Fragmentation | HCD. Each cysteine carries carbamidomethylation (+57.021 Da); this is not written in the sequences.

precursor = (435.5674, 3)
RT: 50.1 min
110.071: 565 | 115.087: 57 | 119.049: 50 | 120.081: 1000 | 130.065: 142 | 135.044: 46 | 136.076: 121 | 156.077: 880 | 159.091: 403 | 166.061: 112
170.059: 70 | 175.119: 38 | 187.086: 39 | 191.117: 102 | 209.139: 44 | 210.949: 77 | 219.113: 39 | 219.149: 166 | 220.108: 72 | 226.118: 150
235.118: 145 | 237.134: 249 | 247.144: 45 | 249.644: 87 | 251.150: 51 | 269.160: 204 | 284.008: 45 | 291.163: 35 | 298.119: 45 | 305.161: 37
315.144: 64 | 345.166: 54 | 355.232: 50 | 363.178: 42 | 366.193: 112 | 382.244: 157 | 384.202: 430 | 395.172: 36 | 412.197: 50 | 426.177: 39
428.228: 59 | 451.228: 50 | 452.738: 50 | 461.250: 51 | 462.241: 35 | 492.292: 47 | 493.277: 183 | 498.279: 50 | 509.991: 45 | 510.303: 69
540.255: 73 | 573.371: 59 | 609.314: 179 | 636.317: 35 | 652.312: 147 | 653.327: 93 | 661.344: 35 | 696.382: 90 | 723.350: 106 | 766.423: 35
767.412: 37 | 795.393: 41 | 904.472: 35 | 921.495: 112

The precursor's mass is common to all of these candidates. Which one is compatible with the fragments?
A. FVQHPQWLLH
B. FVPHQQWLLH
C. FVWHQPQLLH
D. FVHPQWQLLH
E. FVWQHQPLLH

Best fit: D
b and y ions matched: 7 for A, 7 for B, 6 for C, 12 for D and 4 for E.

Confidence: firm, 99%
Explained peaks:
120.081	F immonium
156.077	y1
110.071	H immonium
384.202	b3
159.091	W immonium
237.134	int VH
269.160	y2
493.277	y4-NH3
609.314	b5
219.149	a2
382.244	y3
226.118	int PQ
235.118	int HP
921.495	y7
366.193	b3-H2O
696.382	y5
540.255	int PQWQ
510.303	y4
315.144	int QW
428.228	int WQL
461.250	y7++
251.150	y2-H2O
355.232	int QLL
412.197	int PQW
452.738	y7-NH3++
492.292	y4-H2O
247.144	b2
209.139	int VH-CO
363.178	int HPQ
795.393	b6
305.161	b5++
766.423	int PQWQLL
904.472	y7-NH3